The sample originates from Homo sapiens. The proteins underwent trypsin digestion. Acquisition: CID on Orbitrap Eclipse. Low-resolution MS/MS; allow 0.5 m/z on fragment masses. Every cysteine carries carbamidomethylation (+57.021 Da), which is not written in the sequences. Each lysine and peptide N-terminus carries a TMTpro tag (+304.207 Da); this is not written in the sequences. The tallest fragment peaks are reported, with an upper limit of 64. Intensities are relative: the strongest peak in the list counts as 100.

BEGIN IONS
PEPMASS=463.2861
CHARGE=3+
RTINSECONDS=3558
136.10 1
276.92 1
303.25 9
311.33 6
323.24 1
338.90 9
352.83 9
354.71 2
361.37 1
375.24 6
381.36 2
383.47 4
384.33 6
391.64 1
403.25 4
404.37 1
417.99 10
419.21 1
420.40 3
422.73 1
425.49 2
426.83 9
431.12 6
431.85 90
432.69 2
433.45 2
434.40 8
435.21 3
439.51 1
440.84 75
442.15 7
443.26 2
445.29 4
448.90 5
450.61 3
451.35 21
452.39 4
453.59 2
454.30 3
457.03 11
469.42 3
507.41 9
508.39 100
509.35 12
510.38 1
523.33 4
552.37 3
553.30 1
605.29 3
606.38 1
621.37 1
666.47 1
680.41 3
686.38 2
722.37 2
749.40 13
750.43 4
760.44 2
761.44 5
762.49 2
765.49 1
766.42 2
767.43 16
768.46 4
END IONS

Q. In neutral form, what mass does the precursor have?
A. 1386.836 Da, calculated as (m/z − 1.00728) × 3.

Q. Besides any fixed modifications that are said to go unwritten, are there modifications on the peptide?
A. No reportable modification.

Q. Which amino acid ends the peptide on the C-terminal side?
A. Lysine [K].

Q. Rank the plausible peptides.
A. FTIVDGK (good, 85%); VVYVDGK (speculative, 10%)
More than one sequence is compatible with the scan.

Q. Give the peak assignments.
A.
451.35: y1 +K
508.39: y2 +G
383.47: b4^2+
440.84: b5^2+ +D
434.40: y1-NH3
352.83: y4-H2O^2+
431.85: b5-H2O^2+
435.21: y1-NH3 M+1
509.35: y2 M+1

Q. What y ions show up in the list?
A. y1 and y2.

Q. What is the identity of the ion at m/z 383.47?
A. m/z 383.47 is labelled b4^2+, which refers to the first 4 residues (FTIV), charge 2+.

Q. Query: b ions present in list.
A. b4 and b5.